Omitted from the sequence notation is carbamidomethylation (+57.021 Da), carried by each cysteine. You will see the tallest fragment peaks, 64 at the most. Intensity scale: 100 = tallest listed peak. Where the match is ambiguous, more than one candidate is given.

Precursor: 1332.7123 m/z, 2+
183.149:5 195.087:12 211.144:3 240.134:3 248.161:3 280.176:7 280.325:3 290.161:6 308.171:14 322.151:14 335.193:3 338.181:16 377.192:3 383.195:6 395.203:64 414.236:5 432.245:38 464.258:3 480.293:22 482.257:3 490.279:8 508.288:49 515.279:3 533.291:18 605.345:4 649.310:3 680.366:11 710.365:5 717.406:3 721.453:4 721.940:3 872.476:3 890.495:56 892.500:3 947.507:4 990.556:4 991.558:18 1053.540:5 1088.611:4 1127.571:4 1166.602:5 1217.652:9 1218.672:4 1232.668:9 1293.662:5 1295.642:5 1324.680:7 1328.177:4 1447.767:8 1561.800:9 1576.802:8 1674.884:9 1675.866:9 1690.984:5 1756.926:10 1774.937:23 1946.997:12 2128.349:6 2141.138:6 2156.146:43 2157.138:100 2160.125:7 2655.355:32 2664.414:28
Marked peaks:
248.16 y2
335.19 y3
432.25 y4
533.29 y5
680.37 y6
890.50 y8
991.56 y9
1232.67 y11
1447.77 y13
1576.80 y14
1675.87 y15
1947.00 y18
2157.14 y20
338.18 b3
395.20 b4
508.29 b5
605.35 b6
1088.61 b11
1217.65 b12
1774.94 b17
414.24 y4-H2O
515.28 y5-H2O
377.19 b4-H2O
490.28 b5-H2O
872.48 b9-H2O
1756.93 b17-H2O
480.29 a5
2664.41 precursor
183.15 internal IP-CO
195.09 internal HG
211.14 internal IP
308.17 internal HGI
383.20 internal PIGD
482.26 internal PIGDV
Hits:
* TVHGIPIGDVVESQQITPIFTPSTK, probability 95%
PTMs: none; Elemental formula: C120H194N30O38; Calculated mass: 2663.4170 Da; Precursor mass error: -2.6 ppm; Intensity explained: 73%; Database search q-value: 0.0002; Residues the ladder does not order: T1-H3, G8-V10, S13-Q14, Q15-I16, P18-I19, T24-K25

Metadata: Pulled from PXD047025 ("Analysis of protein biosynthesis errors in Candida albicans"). Derived from Candida albicans. Experimental condition: strain: T0; genotype: wild type; material: cells; medium: YPD; time: exponential phase (OD 1.0-1.5). Peptides were generated by digestion with trypsin. Instrument = Q Exactive.